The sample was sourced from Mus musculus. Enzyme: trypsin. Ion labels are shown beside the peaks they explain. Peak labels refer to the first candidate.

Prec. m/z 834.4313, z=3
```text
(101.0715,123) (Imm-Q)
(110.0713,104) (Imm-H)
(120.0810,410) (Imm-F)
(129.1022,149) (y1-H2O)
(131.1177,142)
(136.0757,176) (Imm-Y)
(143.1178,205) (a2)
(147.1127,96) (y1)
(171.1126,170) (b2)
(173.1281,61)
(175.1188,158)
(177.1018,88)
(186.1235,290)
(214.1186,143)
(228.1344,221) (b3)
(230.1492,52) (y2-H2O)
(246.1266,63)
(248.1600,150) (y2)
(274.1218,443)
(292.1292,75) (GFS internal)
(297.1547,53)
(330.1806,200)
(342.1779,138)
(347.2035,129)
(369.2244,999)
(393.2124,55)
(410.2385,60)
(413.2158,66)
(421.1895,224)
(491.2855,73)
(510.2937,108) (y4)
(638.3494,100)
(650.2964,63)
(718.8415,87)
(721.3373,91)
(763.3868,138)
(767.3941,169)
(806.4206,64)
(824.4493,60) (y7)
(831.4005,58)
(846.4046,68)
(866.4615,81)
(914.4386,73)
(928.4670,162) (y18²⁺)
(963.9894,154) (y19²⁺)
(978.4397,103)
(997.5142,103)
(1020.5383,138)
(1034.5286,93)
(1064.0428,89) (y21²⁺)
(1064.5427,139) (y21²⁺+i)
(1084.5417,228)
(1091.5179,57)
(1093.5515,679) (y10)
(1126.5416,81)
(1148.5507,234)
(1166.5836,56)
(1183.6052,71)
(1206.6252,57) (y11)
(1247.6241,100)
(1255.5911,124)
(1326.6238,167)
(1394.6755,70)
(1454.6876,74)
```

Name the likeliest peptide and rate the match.
GLGFSIAGGVGNQHIPGDNSIYVTK (99%)
Another precursor seems to contribute: NVQAEEMVEFSSGLK (2+, m/z 834.40): b2 214.1186, b3 342.1779, b4 413.2158, y5 491.2855, y6 638.3494, y7 767.3941, y8 866.4615, y10 1126.5416, y11 1255.5911, y12 1326.6238, y13 1454.6876